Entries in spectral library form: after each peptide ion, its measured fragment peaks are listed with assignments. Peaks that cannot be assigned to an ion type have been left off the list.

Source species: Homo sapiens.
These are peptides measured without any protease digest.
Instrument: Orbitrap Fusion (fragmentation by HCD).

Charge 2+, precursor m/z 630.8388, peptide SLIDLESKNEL
132.102=14% "y1"
173.129=100% "a2"
201.124=63% "b2"
216.135=12% "int. SK"
229.119=21% "int. ID"
243.134=13% "y2-H2O"
429.235=14% "b4"
503.283=10% "y4"
530.781=10% "y9++"
542.320=10% "b5"
565.292=42% "b10++"
590.315=31% "y5"
621.832=28% "parent-H2O++"
622.327=41% "parent-NH3++"
671.361=9% "b6"
701.348=8% "y6-H2O"
719.358=21% "y6"
832.441=13% "y7"
929.458=10% "y8-H2O"
930.447=12% "y8-NH3"
947.469=37% "y8"
1000.530=12% "b9"
1060.551=17% "y9"
1129.572=24% "b10"
Reliability: 0.99